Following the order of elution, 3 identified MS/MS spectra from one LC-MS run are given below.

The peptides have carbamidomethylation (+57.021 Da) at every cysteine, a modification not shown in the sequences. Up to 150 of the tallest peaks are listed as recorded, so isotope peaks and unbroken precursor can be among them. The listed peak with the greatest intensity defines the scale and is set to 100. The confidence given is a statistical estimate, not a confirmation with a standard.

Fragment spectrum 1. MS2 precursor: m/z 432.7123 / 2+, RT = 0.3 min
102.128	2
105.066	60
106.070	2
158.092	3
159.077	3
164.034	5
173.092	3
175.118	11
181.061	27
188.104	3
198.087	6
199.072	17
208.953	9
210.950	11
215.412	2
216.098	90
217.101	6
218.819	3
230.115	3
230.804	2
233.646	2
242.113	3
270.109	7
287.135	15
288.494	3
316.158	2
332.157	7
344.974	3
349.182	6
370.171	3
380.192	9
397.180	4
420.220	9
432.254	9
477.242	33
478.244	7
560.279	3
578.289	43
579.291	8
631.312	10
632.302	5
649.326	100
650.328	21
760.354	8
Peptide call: SQATGASSR
Match confidence: high
Chemical formula: C32H57N13O15
Order taken from the database: S1-Q2
Interpreted peaks:
| m/z | ion |
|---|---|
| 158.09 | y1-NH3 |
| 159.08 | int. TG |
| 173.09 | int. AT |
| 175.12 | y1 |
| 188.10 | a2 |
| 198.09 | b2-H2O |
| 199.07 | b2-NH3 |
| 216.10 | b2 |
| 217.10 | b2 isotope |
| 230.12 | int. ATG |
| 270.11 | b3-NH3 |
| 287.14 | b3 |
| 316.16 | y7-H2O 2+ |
| 332.16 | y3-NH3 |
| 349.18 | y3 |
| 370.17 | b4-H2O |
| 380.19 | y8-H2O 2+ |
| 420.22 | y4 |
| 477.24 | y5 |
| 478.24 | y5 isotope |
| 560.28 | y6-H2O |
| 578.29 | y6 |
| 579.29 | y6 isotope |
| 631.31 | y7-H2O |
| 632.30 | y7-NH3 |
| 649.33 | y7 |
| 650.33 | y7 isotope |
| 760.35 | y8-NH3 |

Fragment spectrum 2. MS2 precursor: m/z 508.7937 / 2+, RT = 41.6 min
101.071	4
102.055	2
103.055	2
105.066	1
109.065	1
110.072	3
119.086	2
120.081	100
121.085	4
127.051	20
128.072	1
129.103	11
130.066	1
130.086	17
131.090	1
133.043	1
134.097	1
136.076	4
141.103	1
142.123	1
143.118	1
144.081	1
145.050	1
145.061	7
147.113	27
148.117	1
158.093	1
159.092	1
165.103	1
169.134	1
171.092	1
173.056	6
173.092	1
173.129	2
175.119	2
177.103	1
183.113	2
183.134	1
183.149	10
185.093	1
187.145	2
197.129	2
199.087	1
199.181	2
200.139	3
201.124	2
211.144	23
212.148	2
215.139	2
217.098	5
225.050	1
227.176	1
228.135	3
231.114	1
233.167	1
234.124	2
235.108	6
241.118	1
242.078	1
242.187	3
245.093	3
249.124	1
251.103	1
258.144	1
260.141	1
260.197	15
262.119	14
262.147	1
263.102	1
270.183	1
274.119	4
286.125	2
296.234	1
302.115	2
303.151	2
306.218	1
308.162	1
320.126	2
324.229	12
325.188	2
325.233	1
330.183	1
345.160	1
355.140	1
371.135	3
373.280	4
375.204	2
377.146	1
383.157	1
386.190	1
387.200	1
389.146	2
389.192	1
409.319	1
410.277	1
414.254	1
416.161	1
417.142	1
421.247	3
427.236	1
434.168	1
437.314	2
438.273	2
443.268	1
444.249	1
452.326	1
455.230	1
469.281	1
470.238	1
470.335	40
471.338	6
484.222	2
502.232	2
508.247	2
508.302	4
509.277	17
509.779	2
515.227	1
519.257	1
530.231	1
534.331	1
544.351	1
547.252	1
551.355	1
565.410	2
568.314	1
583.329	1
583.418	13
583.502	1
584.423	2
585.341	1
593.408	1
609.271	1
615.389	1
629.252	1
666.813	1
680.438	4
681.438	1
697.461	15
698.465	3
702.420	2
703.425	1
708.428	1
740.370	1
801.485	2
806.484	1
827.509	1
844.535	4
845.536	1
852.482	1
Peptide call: GDFNLPLIK
Match confidence: high
Chemical formula: C48H77N11O13
Order taken from the database: G1-D2
Interpreted peaks:
| m/z | ion |
|---|---|
| 120.08 | Imm-F |
| 121.09 | Imm-F isotope |
| 129.10 | y1-H2O |
| 130.09 | y1-NH3 |
| 131.09 | y1-NH3 isotope |
| 145.06 | a2 |
| 147.11 | y1 |
| 148.12 | y1 isotope |
| 173.06 | b2 |
| 183.15 | int. LP-CO |
| 199.18 | int. LI-CO |
| 200.14 | int. NL-CO |
| 211.14 | int. LP |
| 212.15 | int. LP isotope |
| 227.18 | int. LI |
| 228.14 | int. NL |
| 234.12 | int. FN-CO |
| 235.11 | int. DF-CO |
| 242.19 | y2-H2O |
| 260.20 | y2 |
| 262.12 | int. FN |
| 263.10 | int. DF |
| 302.12 | b3-H2O |
| 320.13 | b3 |
| 324.23 | int. LPL |
| 325.19 | int. NLP |
| 325.23 | int. LPL isotope |
| 373.28 | y3 |
| 375.20 | int. FNL |
| 377.15 | int. DFN |
| 414.25 | y7-NH3 2+ |
| 416.16 | b4-H2O |
| 417.14 | b4-NH3 |
| 434.17 | b4 |
| 437.31 | int. LPLI |
| 438.27 | int. NLPL |
| 452.33 | y4-H2O |
| 470.34 | y4 |
| 471.34 | y4 isotope |
| 519.26 | a5 |
| 547.25 | b5 |
| 583.42 | y5 |
| 584.42 | y5 isotope |
| 680.44 | y6-NH3 |
| 681.44 | y6-NH3 isotope |
| 697.46 | y6 |
| 698.47 | y6 isotope |
| 827.51 | y7-NH3 |
| 844.54 | y7 |
| 845.54 | y7 isotope |

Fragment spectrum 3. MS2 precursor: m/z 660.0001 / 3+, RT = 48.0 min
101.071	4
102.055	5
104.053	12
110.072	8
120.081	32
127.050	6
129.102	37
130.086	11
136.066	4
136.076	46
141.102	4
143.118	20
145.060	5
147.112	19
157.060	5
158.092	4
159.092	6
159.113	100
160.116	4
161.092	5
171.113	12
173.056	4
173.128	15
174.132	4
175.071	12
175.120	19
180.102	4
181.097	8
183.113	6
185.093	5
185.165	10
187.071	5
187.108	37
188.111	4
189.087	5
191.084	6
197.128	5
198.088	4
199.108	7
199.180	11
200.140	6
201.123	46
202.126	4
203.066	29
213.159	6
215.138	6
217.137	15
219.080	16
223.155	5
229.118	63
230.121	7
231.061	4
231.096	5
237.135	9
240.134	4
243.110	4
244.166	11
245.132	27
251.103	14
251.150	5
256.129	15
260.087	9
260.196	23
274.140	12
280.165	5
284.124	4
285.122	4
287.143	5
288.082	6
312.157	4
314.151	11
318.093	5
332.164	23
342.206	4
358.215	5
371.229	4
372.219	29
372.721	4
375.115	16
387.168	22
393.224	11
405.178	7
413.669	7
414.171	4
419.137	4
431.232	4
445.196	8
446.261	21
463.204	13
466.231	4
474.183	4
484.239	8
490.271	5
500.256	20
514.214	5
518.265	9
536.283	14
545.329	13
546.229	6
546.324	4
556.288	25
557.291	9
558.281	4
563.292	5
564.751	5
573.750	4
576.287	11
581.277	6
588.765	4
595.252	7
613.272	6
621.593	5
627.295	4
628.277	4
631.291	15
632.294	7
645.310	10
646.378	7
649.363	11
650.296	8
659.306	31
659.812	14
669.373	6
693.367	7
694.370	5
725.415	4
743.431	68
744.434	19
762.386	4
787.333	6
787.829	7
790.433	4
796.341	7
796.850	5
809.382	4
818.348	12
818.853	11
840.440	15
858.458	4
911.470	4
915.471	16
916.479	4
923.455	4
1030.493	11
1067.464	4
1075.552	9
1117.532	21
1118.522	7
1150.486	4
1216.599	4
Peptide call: SVSMIMLVSDGDPTVGEIK
Match confidence: high
Chemical formula: C84H144N20O30S2
Order taken from the database: S1-V2, M6-L7, G16-E17
Interpreted peaks:
| m/z | ion |
|---|---|
| 102.06 | Imm-E |
| 104.05 | Imm-M |
| 129.10 | y1-H2O |
| 130.09 | y1-NH3 |
| 147.11 | y1 |
| 159.11 | a2 |
| 160.12 | a2 isotope |
| 187.11 | b2 |
| 188.11 | b2 isotope |
| 256.13 | b3-H2O |
| 260.09 | int. SDG |
| 260.20 | y2 |
| 274.14 | b3 |
| 288.08 | int. DGD |
| 314.15 | int. SMI-H2O |
| 332.16 | int. SMI |
| 358.22 | int. IML |
| 371.23 | y3-H2O |
| 372.22 | y7 2+ |
| 372.72 | y7 2+ isotope |
| 375.12 | int. SDGD |
| 387.17 | b4-H2O |
| 405.18 | b4 |
| 431.23 | int. VSMI |
| 446.26 | y4 |
| 463.20 | int. SMIM |
| 484.24 | int. PTVGE |
| 490.27 | a5 |
| 500.26 | b5-H2O |
| 518.27 | b5 |
| 545.33 | y5 |
| 631.29 | b6-H2O |
| 632.29 | b6-H2O isotope |
| 646.38 | y6 |
| 725.42 | y7-H2O |
| 743.43 | y7 |
| 744.43 | y7 isotope |
| 762.39 | b7 |
| 840.44 | y8-H2O |
| 858.46 | y8 |
| 915.47 | y9 |
| 916.48 | y9 isotope |
| 1030.49 | y10 |
| 1117.53 | y11 |
| 1216.60 | y12 |

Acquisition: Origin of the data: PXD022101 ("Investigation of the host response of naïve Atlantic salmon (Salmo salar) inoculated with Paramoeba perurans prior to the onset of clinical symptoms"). The sample was prepared from Salmo salar. Naive Atlantic salmon were challenged with the amoeba Paramoeba perurans, the cause of amoebic gill disease, and gill and serum were sampled from unchallenged controls and at 2, 3, 4, 7, 9, 11 and 14 days post-inoculation (four fish per timepoint). Label-free proteomics compared each timepoint with naive controls to characterise the early host immune response. This deposit holds serum runs only. Sample details: material: blood serum. The enzyme used for digestion was trypsin. Data were collected with HCD fragmentation on Q Exactive.